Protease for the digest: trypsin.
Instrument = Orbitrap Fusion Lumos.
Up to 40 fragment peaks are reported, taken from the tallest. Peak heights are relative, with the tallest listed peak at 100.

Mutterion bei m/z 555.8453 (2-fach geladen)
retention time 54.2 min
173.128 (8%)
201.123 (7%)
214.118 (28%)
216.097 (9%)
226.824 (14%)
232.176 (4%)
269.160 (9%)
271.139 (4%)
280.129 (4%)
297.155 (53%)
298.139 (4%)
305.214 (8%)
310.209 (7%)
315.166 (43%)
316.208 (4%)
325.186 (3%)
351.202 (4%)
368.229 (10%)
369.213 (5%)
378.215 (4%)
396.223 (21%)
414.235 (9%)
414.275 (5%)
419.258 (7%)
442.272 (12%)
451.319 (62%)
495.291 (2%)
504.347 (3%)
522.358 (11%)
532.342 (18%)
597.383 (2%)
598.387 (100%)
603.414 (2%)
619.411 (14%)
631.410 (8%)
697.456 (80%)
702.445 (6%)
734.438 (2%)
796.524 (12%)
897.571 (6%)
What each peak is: y1 451.319; y2 598.387; y3 697.456; y4 796.524; y5 897.571; b2 214.118; b3 315.166; b4 414.235; b3-H2O 297.155; b3-NH3 298.139; b4-H2O 396.223; b5-H2O 495.291; int. TV-CO 173.128; int. TV 201.123; int. NT 216.097; cleaved tag 305.214
Peptide call: VNTVVFK[+304.2071] (confidence 98%)
Modifications: a TMTpro tag on K7
Elemental formula: C46[13C]7H88N10[15N]2O13
Theoretical neutral mass: 1109.6769 Da
Mass error: -0.8 ppm
Bond coverage: 5 of 6
Organism: Bdellovibrio bacteriovorus
Observed mass: 1109.676 Da
Order not fixed by the main ion series: V1-N2